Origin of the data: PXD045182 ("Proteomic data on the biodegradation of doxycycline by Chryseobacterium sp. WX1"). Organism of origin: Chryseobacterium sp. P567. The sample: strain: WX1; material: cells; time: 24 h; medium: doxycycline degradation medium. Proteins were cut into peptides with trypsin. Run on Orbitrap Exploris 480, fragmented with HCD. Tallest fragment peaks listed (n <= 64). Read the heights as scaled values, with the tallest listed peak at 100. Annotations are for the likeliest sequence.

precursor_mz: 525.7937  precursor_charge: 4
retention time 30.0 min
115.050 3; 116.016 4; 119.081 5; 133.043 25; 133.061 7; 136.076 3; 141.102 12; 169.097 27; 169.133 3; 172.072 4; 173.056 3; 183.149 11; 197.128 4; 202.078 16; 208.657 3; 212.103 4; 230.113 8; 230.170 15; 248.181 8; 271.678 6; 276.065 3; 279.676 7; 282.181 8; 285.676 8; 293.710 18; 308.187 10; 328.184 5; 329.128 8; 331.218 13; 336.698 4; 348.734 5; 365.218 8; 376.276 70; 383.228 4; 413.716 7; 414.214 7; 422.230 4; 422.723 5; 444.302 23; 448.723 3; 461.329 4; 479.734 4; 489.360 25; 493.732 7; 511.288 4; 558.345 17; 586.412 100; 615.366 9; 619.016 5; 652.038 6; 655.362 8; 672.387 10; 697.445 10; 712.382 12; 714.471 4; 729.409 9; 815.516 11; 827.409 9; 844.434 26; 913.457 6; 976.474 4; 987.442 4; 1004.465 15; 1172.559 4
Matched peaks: 376.276: y1 +K[TMT6plex] | 489.360: y2 +I | 586.412: y3 +P | 293.710: y3(2+) | 714.471: y4 +Q | 815.516: y5 +T | 331.218: b1 +[TMT6plex]-T | 444.302: b2 +L | 558.345: b3 +N | 615.366: b4 +G | 672.387: b5 +G | 729.409: b6 +G | 844.434: b7 +D | 1004.465: b8 +C[Carbamidomethyl] | 1172.559: b10 +PA | 697.445: y4-17 | 655.362: b5-17 | 712.382: b6-17 | 827.409: b7-17 | 987.442: b8-17 | 976.474: a8 | 115.050: int(GG) | 141.102: int(PA-28) | 169.097: int(PA) | 172.072: int(NG) | 173.056: int(GD) | 212.103: int(TQ-18) | 230.113: int(TQ) | 276.065: int(DC[Carbamidomethyl]) | 282.181: int(PAI) | 329.128: int(C[Carbamidomethyl]PA) | 383.228: int(PAIT) | 511.288: int(PAITQ) | 133.043: immonium C(cam) | 230.170: cleaved tag
Best candidate: [TMT6plex]-TLNGGGDC[Carbamidomethyl]PAITQPIK[TMT6plex], probability 99%
Mods: a TMT 6/10/11-plex tag on the N-terminus, carbamidomethylation on C8 and a TMT 6/10/11-plex tag on K16; Chemical formula: C85[13C]8H156N22[15N]2O28S; Mass error: +0.3 ppm; Observed mass: 2099.146 Da; Cleavage: one end was not made by the enzyme; Order not fixed by the main ion series: P9-A10